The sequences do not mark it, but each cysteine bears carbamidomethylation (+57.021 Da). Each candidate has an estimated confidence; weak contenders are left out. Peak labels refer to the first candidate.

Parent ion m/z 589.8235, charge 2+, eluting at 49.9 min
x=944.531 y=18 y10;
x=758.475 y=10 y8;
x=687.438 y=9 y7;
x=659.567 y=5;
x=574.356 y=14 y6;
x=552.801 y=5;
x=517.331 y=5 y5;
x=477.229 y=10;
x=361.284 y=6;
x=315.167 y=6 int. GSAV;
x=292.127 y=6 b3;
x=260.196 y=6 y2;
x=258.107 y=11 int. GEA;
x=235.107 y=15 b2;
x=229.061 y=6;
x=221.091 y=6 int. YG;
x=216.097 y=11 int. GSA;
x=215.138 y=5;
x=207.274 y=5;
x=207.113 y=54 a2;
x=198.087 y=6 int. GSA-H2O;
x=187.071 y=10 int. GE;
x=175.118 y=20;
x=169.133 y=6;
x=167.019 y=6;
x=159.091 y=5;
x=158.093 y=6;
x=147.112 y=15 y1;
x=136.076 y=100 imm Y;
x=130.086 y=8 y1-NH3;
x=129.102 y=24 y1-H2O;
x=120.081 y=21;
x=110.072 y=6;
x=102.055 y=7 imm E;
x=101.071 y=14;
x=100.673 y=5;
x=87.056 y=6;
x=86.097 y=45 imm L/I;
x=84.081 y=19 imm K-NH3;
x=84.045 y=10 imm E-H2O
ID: AYGEALGSAVLK [firm]
Modified residues: none
Chemical formula: C53H87N13O17
Calculated monoisotopic mass: 1177.6343 Da
Precursor error: -1.6 ppm
Share of listed intensity explained: 75%
Cleavages seen: 8 of 11
Neutral mass: 1177.632 Da
Residues the ladder does not order: A1-Y2, S8-V10

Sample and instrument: The proteins underwent trypsin digestion. Mass spectrometer Q Exactive, fragmentation HCD.